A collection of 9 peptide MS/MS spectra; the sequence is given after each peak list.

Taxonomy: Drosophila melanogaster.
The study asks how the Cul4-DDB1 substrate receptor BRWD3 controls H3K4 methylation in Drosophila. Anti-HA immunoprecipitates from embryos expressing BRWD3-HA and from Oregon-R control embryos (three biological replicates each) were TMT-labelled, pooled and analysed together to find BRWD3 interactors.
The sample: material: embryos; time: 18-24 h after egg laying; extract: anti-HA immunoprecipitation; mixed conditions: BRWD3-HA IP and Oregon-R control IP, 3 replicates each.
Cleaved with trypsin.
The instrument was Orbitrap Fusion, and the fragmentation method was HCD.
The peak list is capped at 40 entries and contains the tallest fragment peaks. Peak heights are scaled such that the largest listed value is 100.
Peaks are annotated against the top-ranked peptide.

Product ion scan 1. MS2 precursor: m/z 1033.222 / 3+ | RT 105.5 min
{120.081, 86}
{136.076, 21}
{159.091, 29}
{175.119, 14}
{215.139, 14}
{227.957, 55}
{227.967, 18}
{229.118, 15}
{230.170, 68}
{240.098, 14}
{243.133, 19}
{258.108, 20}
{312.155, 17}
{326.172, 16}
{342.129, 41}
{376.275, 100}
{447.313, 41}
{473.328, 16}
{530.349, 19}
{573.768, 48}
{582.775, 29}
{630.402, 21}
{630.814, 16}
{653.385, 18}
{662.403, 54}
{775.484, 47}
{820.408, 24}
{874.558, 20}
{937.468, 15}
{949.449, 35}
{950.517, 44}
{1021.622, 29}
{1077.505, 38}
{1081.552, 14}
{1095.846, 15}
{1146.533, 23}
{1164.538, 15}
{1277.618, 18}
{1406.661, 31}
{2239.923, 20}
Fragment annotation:
  376.28 y1+
  447.31 y2+
  662.40 y4+
  775.48 y5+
  874.56 y6+
  1021.62 y7+
  820.41 b5+
  949.45 b6+
  1077.51 b7+
  1164.54 b8+
  1277.62 b9+
  1406.66 b10+
  1146.53 b8-H2O+
  215.14 int(LE-CO)
  229.12 int(VE)
  240.10 int(EQ-H2O)
  243.13 int(LE)
  258.11 int(EQ)
  120.08 imm(F)
  230.17 tag ion
Call: [TMT6plex]-IESC[Carbamidomethyl]TEQSLELSVEQIFVISQAK[TMT6plex] selected as M+1, probability 95%
PTMs: a TMT 6/10/11-plex tag on the N-terminus, carbamidomethylation on C4 and a TMT 6/10/11-plex tag on K23
Molecular formula: C130[13C]8H228N30[15N]2O45S
Calculated mass: 3095.6466 Da
Stretches of unproven order: I1-T5, L11-I16, S20-Q21

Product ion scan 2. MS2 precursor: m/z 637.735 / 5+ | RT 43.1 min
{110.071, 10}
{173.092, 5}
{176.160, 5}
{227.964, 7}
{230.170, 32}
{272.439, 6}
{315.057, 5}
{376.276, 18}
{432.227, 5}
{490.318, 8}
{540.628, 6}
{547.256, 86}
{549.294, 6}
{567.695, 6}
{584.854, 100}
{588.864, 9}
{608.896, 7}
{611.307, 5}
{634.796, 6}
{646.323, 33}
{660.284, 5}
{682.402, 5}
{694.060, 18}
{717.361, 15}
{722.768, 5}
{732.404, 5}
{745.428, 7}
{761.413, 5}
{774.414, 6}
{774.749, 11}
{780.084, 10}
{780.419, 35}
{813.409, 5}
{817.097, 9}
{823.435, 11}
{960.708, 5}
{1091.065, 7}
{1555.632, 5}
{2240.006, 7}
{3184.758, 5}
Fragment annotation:
  376.28 y1+
  490.32 y2+
  682.40 y8++
  780.08 y15+++
  432.23 b2+
  547.26 b3+
  646.32 b4+
  717.36 b5+
  230.17 tag ion
  780.42 y15+++ isotope
Call: [TMT6plex]-SDDVAEGSDNK[TMT6plex]EDK[TMT6plex]ETATNNK[TMT6plex] selected as M+1, probability 90%
PTMs: a TMT 6/10/11-plex tag on the N-terminus, a TMT 6/10/11-plex tag on K11, a TMT 6/10/11-plex tag on K14 and a TMT 6/10/11-plex tag on K21
Molecular formula: C120[13C]16H223N31[15N]4O51
Calculated mass: 3182.6350 Da
Stretches of unproven order: S1-D2, G7-D13, K14-N19

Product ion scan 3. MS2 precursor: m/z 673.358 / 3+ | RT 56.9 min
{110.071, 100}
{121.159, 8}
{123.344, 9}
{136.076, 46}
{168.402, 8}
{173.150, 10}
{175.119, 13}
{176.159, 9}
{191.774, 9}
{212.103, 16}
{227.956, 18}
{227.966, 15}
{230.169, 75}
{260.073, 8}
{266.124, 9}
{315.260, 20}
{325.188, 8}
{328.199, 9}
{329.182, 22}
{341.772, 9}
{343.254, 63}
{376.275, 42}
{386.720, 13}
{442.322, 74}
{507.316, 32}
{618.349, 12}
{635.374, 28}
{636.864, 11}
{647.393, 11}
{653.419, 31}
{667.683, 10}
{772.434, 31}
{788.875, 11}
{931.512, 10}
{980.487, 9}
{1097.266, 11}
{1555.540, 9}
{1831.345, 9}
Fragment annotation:
  376.28 y1+
  507.32 y2+
  635.37 y3+
  772.43 y4+
  386.72 y4++
  343.25 b1+
  442.32 b2+
  653.42 b4+
  931.51 b6+
  618.35 y3-NH3+
  315.26 a1+
  212.10 int(PN)
  266.12 int(HQ)
  110.07 imm(H)
  136.08 imm(Y)
  230.17 tag ion
Call: [TMT6plex]-LVPNYDNAEHQMK[TMT6plex] selected as M+1, probability 98%
PTMs: a TMT 6/10/11-plex tag on the N-terminus and a TMT 6/10/11-plex tag on K13
Molecular formula: C83[13C]8H143N21[15N]2O26S
Calculated mass: 2016.0504 Da
Stretches of unproven order: P3-N4, Y5-D6, N7-E9

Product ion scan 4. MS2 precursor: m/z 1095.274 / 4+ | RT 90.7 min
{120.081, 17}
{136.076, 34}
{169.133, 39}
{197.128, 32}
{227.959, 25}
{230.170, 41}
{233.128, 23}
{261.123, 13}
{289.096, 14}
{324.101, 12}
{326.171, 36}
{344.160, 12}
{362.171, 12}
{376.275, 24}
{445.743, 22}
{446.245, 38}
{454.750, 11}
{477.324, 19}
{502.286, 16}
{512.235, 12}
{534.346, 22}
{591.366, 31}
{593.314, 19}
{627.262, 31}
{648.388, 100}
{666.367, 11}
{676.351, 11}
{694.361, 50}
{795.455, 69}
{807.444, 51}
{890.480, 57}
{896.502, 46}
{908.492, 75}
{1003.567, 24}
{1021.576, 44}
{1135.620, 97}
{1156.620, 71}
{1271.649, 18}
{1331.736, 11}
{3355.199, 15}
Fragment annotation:
  376.28 y1+
  477.32 y2+
  534.35 y3+
  591.37 y4+
  648.39 y5+
  795.46 y6+
  896.50 y7+
  1156.62 y9+
  1271.65 y10+
  446.25 b2+
  593.31 b3+
  694.36 b4+
  807.44 b5+
  908.49 b6+
  1021.58 b7+
  1135.62 b8+
  1331.74 b10+
  676.35 b4-H2O+
  890.48 b6-H2O+
  1003.57 b7-H2O+
  666.37 a4+
  169.13 int(PV-CO)
  197.13 int(PV)
  233.13 int(PY-CO)
  261.12 int(PY)
  289.10 int(C[Carbamidomethyl]Q)
  324.10 int(YC[Carbamidomethyl])
  326.17 int(PVE)
  344.16 int(PYT-H2O)
  362.17 int(PYT)
  512.24 int(PVEAD)
  627.26 int(PVEADD)
  120.08 imm(F)
  136.08 imm(Y)
  230.17 tag ion
Call: [TMT6plex]-TDFTLTINPVEADDVATYYC[Carbamidomethyl]QQSNEDPYTFGGGTK[TMT6plex] selected as M+2, probability 95%
PTMs: a TMT 6/10/11-plex tag on the N-terminus, carbamidomethylation on C20 and a TMT 6/10/11-plex tag on K35
Molecular formula: C187[13C]8H289N43[15N]2O67S
Calculated mass: 4375.0520 Da
Stretches of unproven order: T1-D2, P9-V10, E11-E25, P27-Y28

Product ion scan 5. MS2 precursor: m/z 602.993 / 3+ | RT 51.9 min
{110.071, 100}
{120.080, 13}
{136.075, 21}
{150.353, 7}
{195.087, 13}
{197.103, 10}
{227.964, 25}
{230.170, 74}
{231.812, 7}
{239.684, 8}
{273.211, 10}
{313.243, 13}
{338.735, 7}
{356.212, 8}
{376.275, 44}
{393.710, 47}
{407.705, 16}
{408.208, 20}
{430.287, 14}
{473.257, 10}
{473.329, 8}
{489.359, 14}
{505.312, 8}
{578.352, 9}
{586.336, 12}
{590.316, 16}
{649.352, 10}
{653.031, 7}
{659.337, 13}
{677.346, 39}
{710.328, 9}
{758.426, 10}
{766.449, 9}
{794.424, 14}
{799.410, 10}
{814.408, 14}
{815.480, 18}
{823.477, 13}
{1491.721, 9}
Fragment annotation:
  376.28 y1+
  489.36 y2+
  430.29 b2+
  590.32 b3+
  677.35 b4+
  814.41 b5+
  407.71 b5++
  815.48 y5-CH4SO+
  659.34 b4-H2O+
  649.35 a4+
  110.07 imm(H)
  230.17 tag ion
  408.21 b5++ isotope
Call: [TMT6plex]-TVC[Carbamidomethyl]SHIENM[Oxidation]IK[TMT6plex] selected as M+1, probability 98%
PTMs: a TMT 6/10/11-plex tag on the N-terminus, carbamidomethylation on C3, oxidation on M9 and a TMT 6/10/11-plex tag on K11
Molecular formula: C71[13C]8H134N18[15N]2O23S2
Calculated mass: 1804.9581 Da
Stretches of unproven order: T1-V2, I6-M9

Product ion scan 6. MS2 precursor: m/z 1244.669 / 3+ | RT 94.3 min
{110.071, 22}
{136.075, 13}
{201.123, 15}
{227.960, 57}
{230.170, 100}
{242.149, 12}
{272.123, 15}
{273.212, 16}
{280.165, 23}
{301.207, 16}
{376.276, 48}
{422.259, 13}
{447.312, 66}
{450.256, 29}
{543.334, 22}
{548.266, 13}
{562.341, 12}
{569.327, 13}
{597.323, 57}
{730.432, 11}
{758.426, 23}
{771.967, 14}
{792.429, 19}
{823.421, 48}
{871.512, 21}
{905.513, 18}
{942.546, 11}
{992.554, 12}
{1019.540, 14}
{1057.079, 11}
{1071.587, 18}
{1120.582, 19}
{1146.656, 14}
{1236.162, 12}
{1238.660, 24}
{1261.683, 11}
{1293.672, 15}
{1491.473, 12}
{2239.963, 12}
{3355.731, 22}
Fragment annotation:
  376.28 y1+
  447.31 y2+
  562.34 y3+
  792.43 y5+
  905.51 y6+
  1146.66 y8+
  1261.68 y9+
  301.21 b1+
  543.33 b3+
  758.43 b5+
  871.51 b6+
  942.55 b7+
  1071.59 b8+
  992.55 b14++
  1057.08 b15++
  3355.73 b26+
  273.21 a1+
  730.43 a5+
  1238.66 parent-NH3+++
  242.15 int(QL)
  230.17 tag ion
Call: [TMT6plex]-ALESQLAELK[TMT6plex]AQNEELEDDLQLTEDAK[TMT6plex] selected as M+1, probability 99%
PTMs: a TMT 6/10/11-plex tag on the N-terminus, a TMT 6/10/11-plex tag on K10 and a TMT 6/10/11-plex tag on K27
Molecular formula: C152[13C]12H271N36[15N]3O58
Calculated mass: 3729.9769 Da
Stretches of unproven order: L2-E3, S4-Q5, L9-E14, L16-D18, L20-Q21, T23-E24

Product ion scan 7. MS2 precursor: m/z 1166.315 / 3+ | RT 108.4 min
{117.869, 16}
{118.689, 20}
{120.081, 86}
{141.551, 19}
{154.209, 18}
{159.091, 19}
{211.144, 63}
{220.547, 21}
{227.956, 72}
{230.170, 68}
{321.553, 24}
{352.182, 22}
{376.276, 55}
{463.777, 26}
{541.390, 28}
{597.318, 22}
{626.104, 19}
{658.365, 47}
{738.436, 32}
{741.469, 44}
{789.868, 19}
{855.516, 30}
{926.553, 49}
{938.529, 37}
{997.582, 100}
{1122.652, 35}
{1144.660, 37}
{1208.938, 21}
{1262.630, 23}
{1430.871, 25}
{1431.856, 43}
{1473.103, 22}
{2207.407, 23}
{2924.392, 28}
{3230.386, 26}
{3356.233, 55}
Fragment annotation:
  376.28 y1+
  738.44 y4+
  938.53 y6+
  1122.65 y8+
  1431.86 y11+
  541.39 b3+
  741.47 b5+
  855.52 b6+
  926.55 b7+
  997.58 b8+
  1144.66 b9+
  211.14 int(PL)
  120.08 imm(F)
  230.17 tag ion
Call: [TMT6plex]-VLVAENAAFNGFTAESLTPLVLAAQ[Deamidated]SQFK[TMT6plex] selected as M+1, probability 85% or [TMT6plex]-VLVAENAAFNGFTAESLTPLVLAAQSQFK[TMT6plex] selected as M+2, probability 5%
The 1 Da shift has two readings: isotope or deamidation.
PTMs: a TMT 6/10/11-plex tag on the N-terminus, deamidation on Q25 and a TMT 6/10/11-plex tag on K29
Molecular formula: C155[13C]8H257N35[15N]2O47
Calculated mass: 3494.9067 Da
Stretches of unproven order: V1-V3, A4-E5, N10-T18, P19-V21, L22-A23, A24-Q25, S26-F28

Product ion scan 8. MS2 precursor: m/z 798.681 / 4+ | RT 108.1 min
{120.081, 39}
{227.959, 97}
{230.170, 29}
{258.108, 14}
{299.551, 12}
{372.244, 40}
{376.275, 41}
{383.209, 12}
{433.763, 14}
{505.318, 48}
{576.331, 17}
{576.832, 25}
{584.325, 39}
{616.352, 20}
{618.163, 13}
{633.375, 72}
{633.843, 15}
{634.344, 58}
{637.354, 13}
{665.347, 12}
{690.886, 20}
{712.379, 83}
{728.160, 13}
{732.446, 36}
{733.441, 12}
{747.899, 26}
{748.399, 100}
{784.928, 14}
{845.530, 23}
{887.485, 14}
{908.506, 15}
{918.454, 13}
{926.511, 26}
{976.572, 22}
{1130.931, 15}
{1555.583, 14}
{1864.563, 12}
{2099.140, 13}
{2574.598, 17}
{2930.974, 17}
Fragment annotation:
  376.28 y1+
  505.32 y2+
  633.38 y3+
  732.45 y4+
  845.53 y5+
  976.57 y6+
  372.24 b2+
  584.33 b4+
  712.38 b5+
  926.51 b7+
  616.35 y3-NH3+
  908.51 b7-H2O+
  258.11 int(QE)
  120.08 imm(F)
  230.17 tag ion
Call: [TMT6plex]-AAPDQLTC[Carbamidomethyl]SGPISESLFIVMLVQEK[TMT6plex], probability 90%
PTMs: a TMT 6/10/11-plex tag on the N-terminus, carbamidomethylation on C8 and a TMT 6/10/11-plex tag on K25
Molecular formula: C136[13C]8H237N31[15N]2O43S2
Calculated mass: 3190.7024 Da
Specificity: one end was not made by the enzyme
Stretches of unproven order: A1-A2, P3-D4, L6-T7, C8-V19

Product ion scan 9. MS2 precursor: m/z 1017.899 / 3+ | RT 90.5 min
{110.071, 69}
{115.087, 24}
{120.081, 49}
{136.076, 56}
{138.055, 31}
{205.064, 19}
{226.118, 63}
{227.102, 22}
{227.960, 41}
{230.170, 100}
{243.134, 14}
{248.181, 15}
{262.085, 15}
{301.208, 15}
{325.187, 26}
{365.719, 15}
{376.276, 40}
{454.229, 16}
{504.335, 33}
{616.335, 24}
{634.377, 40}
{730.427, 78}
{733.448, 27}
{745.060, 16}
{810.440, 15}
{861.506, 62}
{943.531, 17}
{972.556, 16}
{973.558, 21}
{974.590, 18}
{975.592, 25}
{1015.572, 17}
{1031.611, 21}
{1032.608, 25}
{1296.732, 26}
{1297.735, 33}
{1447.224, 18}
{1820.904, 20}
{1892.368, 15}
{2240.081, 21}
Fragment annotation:
  376.28 y1+
  504.34 y2+
  730.43 y4+
  365.72 y4++
  972.56 y6+
  1296.73 y9+
  634.38 b3+
  733.45 b4+
  861.51 b5+
  974.59 b6+
  1031.61 b7+
  262.09 int(GM[Oxidation]G)
  325.19 int(PQV)
  454.23 int(PQVE)
  136.08 imm(Y)
  230.17 tag ion
  973.56 y6+ isotope
  975.59 b6+ isotope
  1032.61 b7+ isotope
  1297.74 y9+ isotope
Call: [TMT6plex]-LYQVQLGM[Oxidation]GYLELPQVELPEQK[TMT6plex] selected as M+2, probability 90%
PTMs: a TMT 6/10/11-plex tag on the N-terminus, oxidation on M8 and a TMT 6/10/11-plex tag on K22
Molecular formula: C134[13C]8H227N29[15N]2O40S
Calculated mass: 3048.6611 Da
Stretches of unproven order: L1-Q3, M8-L13, P14-V16, E17-L18, P19-E20